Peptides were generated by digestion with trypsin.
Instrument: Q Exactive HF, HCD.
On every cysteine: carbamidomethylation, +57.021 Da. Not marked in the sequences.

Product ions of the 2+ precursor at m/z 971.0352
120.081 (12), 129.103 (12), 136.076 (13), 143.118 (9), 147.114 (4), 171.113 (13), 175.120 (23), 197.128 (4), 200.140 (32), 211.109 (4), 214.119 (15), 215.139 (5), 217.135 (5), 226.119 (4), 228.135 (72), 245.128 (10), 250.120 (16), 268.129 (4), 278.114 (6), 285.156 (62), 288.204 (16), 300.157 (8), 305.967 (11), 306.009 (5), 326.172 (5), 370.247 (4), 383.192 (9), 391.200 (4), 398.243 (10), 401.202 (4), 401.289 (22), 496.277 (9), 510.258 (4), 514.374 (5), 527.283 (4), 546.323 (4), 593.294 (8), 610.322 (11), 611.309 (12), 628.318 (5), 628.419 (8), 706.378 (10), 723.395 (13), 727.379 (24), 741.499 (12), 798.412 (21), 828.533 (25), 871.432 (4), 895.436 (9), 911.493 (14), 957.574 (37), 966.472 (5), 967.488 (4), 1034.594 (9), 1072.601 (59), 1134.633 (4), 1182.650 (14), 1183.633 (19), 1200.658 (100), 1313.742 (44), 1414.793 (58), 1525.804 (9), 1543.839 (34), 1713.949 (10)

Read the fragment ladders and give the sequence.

At charge 2+, a precursor m/z of 971.0352 gives a neutral mass of 1940.056 Da.

y series (read from the C-terminus; start 19.018, water plus a proton):
y1 175.120: +156.102 = R
y2 288.204: +113.084 = L/I
y3 401.289: +113.085 = L/I
y4 514.374: +113.085 = L/I
y5 628.419: +114.045 = N
y6 741.499: +113.080 = L/I
y7 828.533: +87.034 = S
y8 957.574: +129.041 = E
y9 1072.601: +115.027 = D
y10 1200.658: +128.057 = Q
y11 1313.742: +113.084 = L/I
y12 1414.793: +101.051 = T
y13 1543.839: +129.046 = E
y15 1713.949: +170.110 = a gap that may be A + V, or G + L/I (this step gives no order)
Interval from the last y ion to the full peptide (MH+): 227.11 = a gap that may be L/I + N, or Q + V (this step gives no order)

The b ions, taken from the N-terminus, build up from a proton (1.007):
b2 228.135: +227.128 = a gap that may be A + R, or L/I + N, or Q + V (this step gives no order)
b3 285.156: +57.021 = G
b4 398.243: +113.087 = L/I
b5 527.283: +129.040 = E

Result: [227.128]GLETLQDESLNLLLR, incomplete where a mass is shown. L stands for leucine or isoleucine, which have the same mass.

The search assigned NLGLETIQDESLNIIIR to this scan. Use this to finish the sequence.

NL weighs 227.127, for the gap of 227.128.
Whole peptide: calculated 1940.058 Da, measured 1940.056.

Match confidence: very high
Annotated peaks: {"1200.658": "y_10", "228.135": "b_2", "285.156": "b_3", "1072.601": "y_9", "1414.793": "y_12", "1313.742": "y_11", "957.574": "y_8", "1543.839": "y_13", "200.140": "a_2", "828.533": "y_7", "175.120": "y_1", "401.289": "y_3", "1183.633": "y_10-NH3", "288.204": "y_2", "1182.650": "y_10-H2O", "171.113": "internal LG", "723.395": "b_7-H2O", "611.309": "b_6-NH3", "741.499": "y_6", "610.322": "b_6-H2O", "1713.949": "y_15", "398.243": "b_4", "143.118": "internal LG-CO", "628.419": "y_5", "300.157": "internal GLE", "215.139": "internal TI", "514.374": "y_4", "268.129": "b_3-NH3", "197.128": "internal TI-H2O", "967.488": "b_9-NH3", "370.247": "a_4", "510.258": "b_5-NH3", "211.109": "b_2-NH3", "527.283": "b_5", "401.202": "internal GLET"}